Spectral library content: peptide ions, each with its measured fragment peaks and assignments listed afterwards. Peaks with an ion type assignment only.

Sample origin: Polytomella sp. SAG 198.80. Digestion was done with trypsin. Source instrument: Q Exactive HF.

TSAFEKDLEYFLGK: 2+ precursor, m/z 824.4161
120.08	199	Imm-F
129.10	173	y1-H2O
136.08	388	Imm-Y
147.11	79	y1
186.12	57	y2-H2O
204.13	317	y2
242.11	240	b3-H2O
260.12	141	b3
317.22	245	y3
358.16	82	internal DLE
464.28	214	y4
520.23	122	internal FEKD
627.35	356	y5
756.38	338	y6
779.35	446	b7
869.47	208	y7
892.43	221	b8
967.49	228	y8-NH3
984.49	722	y8
1021.47	916	b9
1112.58	999	y9
1184.54	949	b10
Conf.: 99%

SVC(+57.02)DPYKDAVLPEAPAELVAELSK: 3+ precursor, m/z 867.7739
129.10	18	y1-H2O
136.08	30	Imm-Y
147.11	11	y1
159.11	13	a2
169.10	12	b2-H2O
199.11	23	internal PE-CO
201.12	16	internal LS
211.14	13	internal LP
213.16	12	internal VL
227.10	101	internal PE
234.15	13	y2
276.06	14	internal C(+57.02)D
298.14	138	internal PEA
340.19	29	internal LPE
347.23	18	y3
411.22	81	internal LPEA
414.23	24	internal KDAV
476.27	35	y4
483.20	24	b8(2+)
518.72	31	b9(2+)
528.80	133	y10(2+)
547.30	85	y5
575.28	48	internal PYKDA
581.33	50	internal PAELVA
595.27	43	internal PEAPAE
646.37	58	y6
674.35	168	internal PYKDAV
677.36	113	y13(2+)
888.49	137	y8
959.53	100	y9
965.40	132	b8
1036.43	512	b9
1056.59	999	y10
1127.61	304	y11
1135.50	803	b10
1248.58	323	b11
1353.73	933	y13
Conf.: 99%

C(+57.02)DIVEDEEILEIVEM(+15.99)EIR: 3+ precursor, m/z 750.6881
102.06	17	Imm-E
175.12	60	y1
199.18	11	internal IL-CO
201.12	24	internal DI-CO
213.16	13	internal IV
215.14	35	internal EI-CO
227.17	13	internal IL
229.12	18	internal DI
243.13	60	internal EI
276.06	88	b2
288.20	71	y2
356.22	20	internal EIL
361.15	32	a3
374.12	26	internal EDE
389.15	242	b3
488.22	107	b4
500.28	89	y4-CH4SO
564.28	86	y4
617.26	101	b5
629.32	399	y5-CH4SO
693.32	430	y5
728.39	663	y6-CH4SO
732.29	126	b6
792.39	714	y6
843.31	91	b7-H2O
861.33	282	b7
905.47	563	y7
970.52	963	y8-CH4SO
990.37	999	b8
1034.51	703	y8
1083.60	571	y9-CH4SO
1103.44	244	b9
1147.60	223	y9
Conf.: 99%

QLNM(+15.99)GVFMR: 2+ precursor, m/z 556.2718
120.08	27	Imm-F
158.09	12	y1-NH3
175.12	62	y1
214.15	60	a2
224.14	30	b2-H2O
225.12	19	b2-NH3
242.15	16	b2
289.13	17	y2-NH3
304.17	13	internal GVF
306.16	35	y2
338.18	21	b3-H2O
339.17	70	b3-NH3
436.20	31	y3-NH3
453.23	341	y3
543.22	40	b5-NH3
547.27	112	precursor-H2O(2+)
552.30	131	y4
609.32	472	y5
692.36	281	y6-CH4SO
756.35	42	y6
806.40	999	y7-CH4SO
870.40	222	y7
Conf.: 99%